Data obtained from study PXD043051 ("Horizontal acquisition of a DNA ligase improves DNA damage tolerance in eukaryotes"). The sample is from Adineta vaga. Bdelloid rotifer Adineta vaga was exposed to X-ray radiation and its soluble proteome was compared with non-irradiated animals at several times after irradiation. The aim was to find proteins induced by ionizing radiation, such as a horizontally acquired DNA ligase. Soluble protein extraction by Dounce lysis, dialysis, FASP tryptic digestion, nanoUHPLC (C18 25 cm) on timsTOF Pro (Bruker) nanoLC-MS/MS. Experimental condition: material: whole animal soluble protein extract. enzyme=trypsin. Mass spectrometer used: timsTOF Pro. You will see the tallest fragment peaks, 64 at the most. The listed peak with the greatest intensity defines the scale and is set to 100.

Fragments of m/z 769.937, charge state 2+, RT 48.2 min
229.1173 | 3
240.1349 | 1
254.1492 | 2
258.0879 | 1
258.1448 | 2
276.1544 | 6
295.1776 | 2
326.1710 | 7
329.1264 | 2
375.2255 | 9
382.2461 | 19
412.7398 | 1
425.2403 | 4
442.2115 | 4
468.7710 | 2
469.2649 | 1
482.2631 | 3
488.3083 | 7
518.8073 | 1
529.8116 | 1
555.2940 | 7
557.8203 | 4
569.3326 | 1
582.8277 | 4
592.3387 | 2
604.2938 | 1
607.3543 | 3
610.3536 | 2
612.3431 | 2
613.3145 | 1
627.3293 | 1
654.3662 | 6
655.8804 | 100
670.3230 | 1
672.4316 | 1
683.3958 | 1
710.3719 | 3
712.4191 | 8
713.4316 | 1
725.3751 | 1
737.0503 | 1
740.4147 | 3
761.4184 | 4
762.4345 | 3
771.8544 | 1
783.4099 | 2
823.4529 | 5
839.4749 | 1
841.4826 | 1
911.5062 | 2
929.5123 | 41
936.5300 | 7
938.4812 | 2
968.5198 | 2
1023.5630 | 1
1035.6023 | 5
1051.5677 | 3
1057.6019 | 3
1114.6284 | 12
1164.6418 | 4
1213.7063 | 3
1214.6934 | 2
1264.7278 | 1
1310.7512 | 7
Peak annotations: none made
Possible identities: not identified